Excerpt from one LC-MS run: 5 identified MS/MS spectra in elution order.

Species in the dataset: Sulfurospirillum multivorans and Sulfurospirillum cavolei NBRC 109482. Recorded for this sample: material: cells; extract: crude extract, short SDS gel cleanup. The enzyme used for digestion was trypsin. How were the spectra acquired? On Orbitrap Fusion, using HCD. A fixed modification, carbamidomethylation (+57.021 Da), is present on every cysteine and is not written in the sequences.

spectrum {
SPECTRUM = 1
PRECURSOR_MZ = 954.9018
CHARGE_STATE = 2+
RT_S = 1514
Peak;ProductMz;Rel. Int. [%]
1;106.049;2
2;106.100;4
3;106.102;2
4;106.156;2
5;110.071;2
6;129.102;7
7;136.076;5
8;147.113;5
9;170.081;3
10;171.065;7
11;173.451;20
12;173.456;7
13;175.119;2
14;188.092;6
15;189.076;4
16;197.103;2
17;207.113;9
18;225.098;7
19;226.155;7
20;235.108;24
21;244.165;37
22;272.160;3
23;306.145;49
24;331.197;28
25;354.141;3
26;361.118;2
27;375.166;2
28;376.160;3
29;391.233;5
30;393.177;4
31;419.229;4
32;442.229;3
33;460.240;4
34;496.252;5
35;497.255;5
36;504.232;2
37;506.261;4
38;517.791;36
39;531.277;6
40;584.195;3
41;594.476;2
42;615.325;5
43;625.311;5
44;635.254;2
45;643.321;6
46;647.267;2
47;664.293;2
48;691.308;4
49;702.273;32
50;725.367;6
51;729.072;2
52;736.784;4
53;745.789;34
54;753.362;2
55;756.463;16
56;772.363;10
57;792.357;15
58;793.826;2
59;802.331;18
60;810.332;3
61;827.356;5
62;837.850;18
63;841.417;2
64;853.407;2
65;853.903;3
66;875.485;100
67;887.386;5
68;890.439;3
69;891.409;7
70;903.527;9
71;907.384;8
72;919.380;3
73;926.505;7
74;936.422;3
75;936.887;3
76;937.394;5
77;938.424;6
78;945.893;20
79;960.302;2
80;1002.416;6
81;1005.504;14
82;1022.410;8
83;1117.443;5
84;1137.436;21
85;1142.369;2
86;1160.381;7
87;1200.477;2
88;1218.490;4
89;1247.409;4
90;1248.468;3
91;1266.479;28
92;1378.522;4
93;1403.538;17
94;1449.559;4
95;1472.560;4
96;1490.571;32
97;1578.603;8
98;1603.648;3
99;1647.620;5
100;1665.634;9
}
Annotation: y1 147.113, y2 244.165, y3 331.197, y4 460.240, y5 531.277, y6 691.308, y7 792.357, y8 907.384, y9 1022.410, y10 1137.436, y11 1266.479, y12 1403.538, y12 2+ 702.273, y13 1490.571, y13 2+ 745.789, y14 1603.648, y14 2+ 802.331, y15 2+ 837.850, y16 2+ 919.380, b2 235.108, b3 306.145, b4 419.229, b5 506.261, b6 643.321, b7 772.363, b8 887.386, b9 1002.416, b10 1117.443, b11 1218.490, b12 1378.522, b13 1449.559, b14 1578.603, b15 1665.634, y1-H2O 129.102, y2-H2O 226.155, y4-H2O 442.229, y11-H2O 1248.468, y13-H2O 1472.560, y13-H2O 2+ 736.784, b6-H2O 625.311, b11-H2O 1200.477, b15-H2O 1647.620, a2 207.113, a4 391.233, a6 615.325, precursor-H2O 2+ 945.893, internal-SH-CO 197.103, internal-SH 225.098, internal-AIS 272.160, internal-SHE 354.141, internal-CAE 361.118, imm(H) 110.071, imm(Y) 136.076
Candidate peptides:
#1 AYAISHEDDDTCAESPK - confident, 99%
Elemental formula: C78H117N21O33S; Species: Sulfurospirillum multivorans

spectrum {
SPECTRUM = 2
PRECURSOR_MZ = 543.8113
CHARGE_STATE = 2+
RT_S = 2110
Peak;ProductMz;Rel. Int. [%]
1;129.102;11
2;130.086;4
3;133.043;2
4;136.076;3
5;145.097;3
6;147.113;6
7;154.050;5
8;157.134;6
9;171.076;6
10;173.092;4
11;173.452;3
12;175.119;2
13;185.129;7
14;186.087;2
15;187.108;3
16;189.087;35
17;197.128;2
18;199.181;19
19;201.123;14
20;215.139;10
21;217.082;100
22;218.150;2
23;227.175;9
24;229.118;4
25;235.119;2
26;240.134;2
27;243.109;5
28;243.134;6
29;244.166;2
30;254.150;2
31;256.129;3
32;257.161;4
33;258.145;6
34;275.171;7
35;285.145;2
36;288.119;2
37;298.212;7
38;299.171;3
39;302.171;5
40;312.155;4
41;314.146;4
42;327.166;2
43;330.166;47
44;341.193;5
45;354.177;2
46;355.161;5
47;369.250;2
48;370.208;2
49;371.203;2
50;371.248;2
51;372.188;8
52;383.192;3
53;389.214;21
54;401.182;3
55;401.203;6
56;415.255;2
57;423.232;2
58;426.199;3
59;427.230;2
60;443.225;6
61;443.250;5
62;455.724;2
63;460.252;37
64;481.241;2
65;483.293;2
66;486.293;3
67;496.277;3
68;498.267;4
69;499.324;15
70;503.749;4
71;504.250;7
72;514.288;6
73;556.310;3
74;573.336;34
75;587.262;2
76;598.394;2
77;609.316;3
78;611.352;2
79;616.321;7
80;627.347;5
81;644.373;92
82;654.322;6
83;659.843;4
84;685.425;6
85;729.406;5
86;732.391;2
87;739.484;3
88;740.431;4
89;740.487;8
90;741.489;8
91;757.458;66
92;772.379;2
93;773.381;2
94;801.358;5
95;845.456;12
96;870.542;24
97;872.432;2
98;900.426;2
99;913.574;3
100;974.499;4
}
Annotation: y1 147.113, y2 275.171, y3 389.214, y4 460.252, y5 573.336, y6 644.373, y7 757.458, y8 870.542, b2 217.082, b3 330.166, b4 443.250, b5 514.288, y1-H2O 129.102, y1-NH3 130.086, y2-H2O 257.161, y2-NH3 258.145, y3-H2O 371.203, y3-NH3 372.188, y4-NH3 443.225, y5-NH3 556.310, y6-NH3 627.347, y7-NH3 740.431, b3-H2O 312.155, b5-H2O 496.277, a2 189.087, a3 302.171, a4 415.255, a5 486.293, internal-IA-CO 157.134, internal-IA 185.129, internal-AN 186.087, internal-II-CO 199.181, internal-EI-CO 215.139, internal-II 227.175, internal-NQ 243.109, internal-EI 243.134, internal-IIA 298.212, internal-IAN 299.171, internal-ANQ 314.146, internal-IAIA 369.250, internal-AIAN 370.208, internal-IANQ 427.230
Candidate peptides:
#1 SEIIAIANQK - confident, 99%
Elemental formula: C47H83N13O16

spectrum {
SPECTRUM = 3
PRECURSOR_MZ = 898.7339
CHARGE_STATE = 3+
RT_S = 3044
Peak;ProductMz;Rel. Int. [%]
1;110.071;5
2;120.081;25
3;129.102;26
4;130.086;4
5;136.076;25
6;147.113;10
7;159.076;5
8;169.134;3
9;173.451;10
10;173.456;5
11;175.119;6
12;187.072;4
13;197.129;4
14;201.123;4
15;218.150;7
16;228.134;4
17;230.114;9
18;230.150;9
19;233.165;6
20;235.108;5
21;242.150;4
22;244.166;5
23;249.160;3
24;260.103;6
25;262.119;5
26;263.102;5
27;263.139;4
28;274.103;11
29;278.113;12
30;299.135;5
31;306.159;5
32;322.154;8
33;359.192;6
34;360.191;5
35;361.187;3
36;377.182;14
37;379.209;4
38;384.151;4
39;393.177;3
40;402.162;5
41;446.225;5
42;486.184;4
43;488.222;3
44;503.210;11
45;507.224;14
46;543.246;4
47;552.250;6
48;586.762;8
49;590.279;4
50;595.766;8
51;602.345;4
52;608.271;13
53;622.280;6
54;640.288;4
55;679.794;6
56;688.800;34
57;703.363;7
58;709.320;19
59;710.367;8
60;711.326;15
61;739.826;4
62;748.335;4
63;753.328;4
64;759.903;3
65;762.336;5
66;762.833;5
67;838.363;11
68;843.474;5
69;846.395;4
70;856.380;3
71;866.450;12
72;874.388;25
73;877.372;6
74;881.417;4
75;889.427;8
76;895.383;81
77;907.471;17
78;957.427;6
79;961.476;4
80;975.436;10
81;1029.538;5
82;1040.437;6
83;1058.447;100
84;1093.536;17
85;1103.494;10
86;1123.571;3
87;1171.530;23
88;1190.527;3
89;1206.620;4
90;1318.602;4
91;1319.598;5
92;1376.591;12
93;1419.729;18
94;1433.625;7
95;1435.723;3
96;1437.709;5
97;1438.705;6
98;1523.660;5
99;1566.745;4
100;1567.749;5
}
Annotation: y1 147.113, y2 218.150, y4 507.224, y5 608.271, y6 709.320, y7 838.363, y8 895.383, y9 1058.447, y10 1171.530, y11 1318.602, y12 1433.625, b2 242.150, b3 379.209, b5 640.288, b6 711.326, b7 874.388, b8 975.436, b8 2+ 488.222, b9 1103.494, b9 2+ 552.250, b10 1190.527, b10 2+ 595.766, b12 1376.591, b12 2+ 688.800, b13 1523.660, b13 2+ 762.336, y1-H2O 129.102, y1-NH3 130.086, y2-NH3 201.123, y8-H2O 877.372, y9-H2O 1040.437, b5-H2O 622.280, b7-H2O 856.380, b8-H2O 957.427, b9-H2O 2+ 543.246, b10-H2O 2+ 586.762, b12-H2O 2+ 679.794, b13-H2O 2+ 753.328, a7 846.395, internal-SA 159.076, internal-AD 187.072, internal-TQ 230.114, internal-AY 235.108, internal-DF 263.102, internal-SAD 274.103, internal-YTQ 393.177, internal-QSAD 402.162, imm(H) 110.071, imm(F) 120.081, imm(Y) 136.076, b13 2+ isotope 762.833, y11 isotope 1319.598
Candidate peptides:
#1 LQHTCAYTQSADFIYGETTCEAK - confident, 99%
Elemental formula: C115H172N30O41S2; Species: Sulfurospirillum multivorans

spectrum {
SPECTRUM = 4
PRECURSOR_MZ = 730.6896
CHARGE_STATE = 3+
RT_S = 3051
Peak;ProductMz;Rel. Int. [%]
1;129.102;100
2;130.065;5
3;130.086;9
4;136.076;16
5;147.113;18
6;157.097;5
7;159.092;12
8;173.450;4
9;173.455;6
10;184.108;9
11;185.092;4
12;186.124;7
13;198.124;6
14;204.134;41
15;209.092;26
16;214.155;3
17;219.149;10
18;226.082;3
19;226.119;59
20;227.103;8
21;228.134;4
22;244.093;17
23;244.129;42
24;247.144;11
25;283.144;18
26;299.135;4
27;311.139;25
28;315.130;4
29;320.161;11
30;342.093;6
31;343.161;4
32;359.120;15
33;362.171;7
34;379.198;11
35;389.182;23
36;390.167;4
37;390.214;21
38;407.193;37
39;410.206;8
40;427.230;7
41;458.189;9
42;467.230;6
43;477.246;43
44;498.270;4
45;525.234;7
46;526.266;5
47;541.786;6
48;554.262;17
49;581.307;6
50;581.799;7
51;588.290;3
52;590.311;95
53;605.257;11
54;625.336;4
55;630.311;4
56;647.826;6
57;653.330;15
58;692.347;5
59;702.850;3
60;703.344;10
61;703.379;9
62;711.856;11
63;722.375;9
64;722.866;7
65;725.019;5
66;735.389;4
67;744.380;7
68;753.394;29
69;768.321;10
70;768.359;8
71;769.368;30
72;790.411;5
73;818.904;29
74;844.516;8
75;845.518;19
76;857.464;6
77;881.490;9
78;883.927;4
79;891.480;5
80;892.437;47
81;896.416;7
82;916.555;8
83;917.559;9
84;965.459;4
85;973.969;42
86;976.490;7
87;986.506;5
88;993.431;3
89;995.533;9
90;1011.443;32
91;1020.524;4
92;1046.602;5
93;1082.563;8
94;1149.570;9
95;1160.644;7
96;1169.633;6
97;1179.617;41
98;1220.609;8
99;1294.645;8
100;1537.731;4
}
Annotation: y1 147.113, y2 204.134, y3 390.214, y4 477.246, y6 753.394, y7 881.490, y8 995.533, y8 2+ 498.270, y9 1082.563, y9 2+ 541.786, y10 1179.617, y10 2+ 590.311, y11 1294.645, y11 2+ 647.826, y12 2+ 711.856, y13 1537.731, y13 2+ 769.368, y14 2+ 818.904, y15 2+ 892.437, y16 2+ 973.969, y17 3+ 692.347, b2 244.129, b3 407.193, b4 554.262, b5 653.330, b6 768.359, b7 896.416, b8 1011.443, y1-H2O 129.102, y1-NH3 130.086, y2-H2O 186.124, y6-H2O 735.389, y10-H2O 2+ 581.307, y10-NH3 2+ 581.799, y12-H2O 2+ 702.850, y12-NH3 2+ 703.344, y15-NH3 2+ 883.927, y16-NH3 2+ 965.459, b2-H2O 226.119, b2-NH3 227.103, b3-H2O 389.182, b3-NH3 390.167, b8-H2O 993.431, a3 379.198, a4 526.266, a5 625.336, precursor-NH3 3+ 725.019, internal-PS-CO 157.097, internal-PS 185.092, internal-FV-CO 219.149, internal-DQ 244.093, internal-FV 247.144, internal-YF-CO 283.144, internal-PSN 299.135, internal-YF 311.139, internal-VDQ 343.161, internal-DQD 359.120, internal-FVD 362.171, internal-YFV 410.206, internal-PSNK 427.230, internal-VDQD 458.189, internal-YFVD 525.234, internal-PSNKYI 703.379, imm(Y) 136.076, imm(W) 159.092
Candidate peptides:
#1 DKYFVDQDPSNKYISWGK - confident, 99%
Elemental formula: C101H144N24O31; Species: Sulfurospirillum multivorans

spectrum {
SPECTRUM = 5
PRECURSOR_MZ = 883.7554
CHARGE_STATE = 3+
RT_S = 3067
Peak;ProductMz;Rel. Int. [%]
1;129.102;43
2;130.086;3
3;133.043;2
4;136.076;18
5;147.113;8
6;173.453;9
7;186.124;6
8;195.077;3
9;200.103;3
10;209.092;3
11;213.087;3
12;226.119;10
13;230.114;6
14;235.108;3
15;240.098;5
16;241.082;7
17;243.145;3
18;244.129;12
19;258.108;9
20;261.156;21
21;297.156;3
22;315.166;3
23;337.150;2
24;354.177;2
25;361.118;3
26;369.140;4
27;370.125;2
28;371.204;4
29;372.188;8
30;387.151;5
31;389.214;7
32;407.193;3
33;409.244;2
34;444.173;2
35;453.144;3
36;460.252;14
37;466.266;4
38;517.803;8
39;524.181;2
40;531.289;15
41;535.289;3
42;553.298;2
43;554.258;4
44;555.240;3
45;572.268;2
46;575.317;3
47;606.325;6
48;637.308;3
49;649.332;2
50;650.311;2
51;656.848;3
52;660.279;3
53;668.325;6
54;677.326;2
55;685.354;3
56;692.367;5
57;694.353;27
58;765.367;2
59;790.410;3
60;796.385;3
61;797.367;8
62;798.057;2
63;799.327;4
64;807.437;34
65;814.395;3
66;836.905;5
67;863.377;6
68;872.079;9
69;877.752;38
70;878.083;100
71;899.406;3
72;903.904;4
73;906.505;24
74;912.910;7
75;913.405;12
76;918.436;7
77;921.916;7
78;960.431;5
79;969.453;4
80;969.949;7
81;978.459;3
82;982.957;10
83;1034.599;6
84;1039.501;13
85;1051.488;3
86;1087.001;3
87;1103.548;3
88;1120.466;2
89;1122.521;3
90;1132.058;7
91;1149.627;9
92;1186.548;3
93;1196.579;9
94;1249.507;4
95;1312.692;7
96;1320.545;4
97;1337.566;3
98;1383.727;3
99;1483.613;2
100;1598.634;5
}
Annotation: y1 147.113, y2 261.156, y3 389.214, y4 460.252, y5 531.289, y6 694.353, y7 807.437, y8 906.505, y9 1034.599, y9 2+ 517.803, y10 1149.627, y10 2+ 575.317, y11 1312.692, y11 2+ 656.848, y12 1383.727, y12 2+ 692.367, y14 2+ 836.905, y15 2+ 918.436, y16 2+ 982.957, y17 2+ 1039.501, y18 2+ 1103.548, y19 2+ 1132.058, y20 2+ 1196.579, y20 3+ 798.057, b2 258.108, b3 387.151, b4 444.173, b5 572.268, b6 685.354, b7 814.395, b11 1337.566, b15 2+ 921.916, b16 2+ 978.459, y1-H2O 129.102, y1-NH3 130.086, y2-H2O 243.145, y2-NH3 244.129, y3-H2O 371.204, y3-NH3 372.188, y6-NH3 677.326, y7-NH3 790.410, b2-H2O 240.098, b2-NH3 241.082, b3-H2O 369.140, b3-NH3 370.125, b5-H2O 554.258, b5-NH3 555.240, b6-NH3 668.325, b7-H2O 796.385, b7-NH3 797.367, b8-NH3 960.431, b9-NH3 1120.466, b10-NH3 1249.507, b11-NH3 1320.545, b11-H2O 2+ 660.279, b12-NH3 1483.613, b13-NH3 1598.634, b13-H2O 2+ 799.327, b14-H2O 2+ 863.377, b15-H2O 2+ 912.910, b15-NH3 2+ 913.405, b16-H2O 2+ 969.453, b16-NH3 2+ 969.949, b18-NH3 2+ 1087.001, b19-NH3 2+ 1122.521, b20-NH3 2+ 1186.548, a2 230.114, precursor-H2O 3+ 877.752, precursor-NH3 3+ 878.083, internal-GK 186.124, internal-AQ 200.103, internal-AY 235.108, internal-EGK-H2O 297.156, internal-EGK 315.166, internal-CEA 361.118, internal-YDK 407.193, internal-EYC 453.144, internal-YCEA 524.181, imm(C(cam)) 133.043, imm(Y) 136.076
Candidate peptides:
#1 QEEGKLEYCEAYDKVIYAAQNK - confident, 99%
Elemental formula: C116H177N29O40S